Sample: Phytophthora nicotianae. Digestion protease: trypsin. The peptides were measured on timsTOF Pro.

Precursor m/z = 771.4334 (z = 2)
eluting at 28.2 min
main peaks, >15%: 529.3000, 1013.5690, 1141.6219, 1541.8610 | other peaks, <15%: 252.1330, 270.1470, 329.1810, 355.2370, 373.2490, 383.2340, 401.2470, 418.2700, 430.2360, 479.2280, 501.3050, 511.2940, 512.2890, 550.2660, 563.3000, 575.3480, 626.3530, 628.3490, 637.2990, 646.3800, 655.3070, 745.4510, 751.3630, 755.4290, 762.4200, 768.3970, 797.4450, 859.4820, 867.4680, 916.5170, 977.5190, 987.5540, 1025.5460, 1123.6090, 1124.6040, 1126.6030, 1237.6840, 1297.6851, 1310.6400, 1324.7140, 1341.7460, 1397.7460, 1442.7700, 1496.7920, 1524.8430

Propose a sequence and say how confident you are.
VTSIQPGNVATDLVK
Assignment confidence: 0.99

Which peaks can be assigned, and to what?
270.1470 -> b3-H2O; 329.1810 -> int(SIQ); 373.2490 -> a4; 383.2340 -> b4-H2O; 401.2470 -> b4; 501.3050 -> a5; 511.2940 -> b5-H2O; 529.3000 -> b5; 575.3480 -> y5; 626.3530 -> b6; 646.3800 -> y6; 745.4510 -> y7; 762.4200 -> prec-H2O(2+); 859.4820 -> y8; 916.5170 -> y9; 1013.5690 -> y10; 1123.6090 -> y11-H2O; 1124.6040 -> y11-NH3; 1141.6219 -> y11; 1237.6840 -> y12-NH3; 1324.7140 -> y13-NH3; 1341.7460 -> y13; 1541.8610 -> prec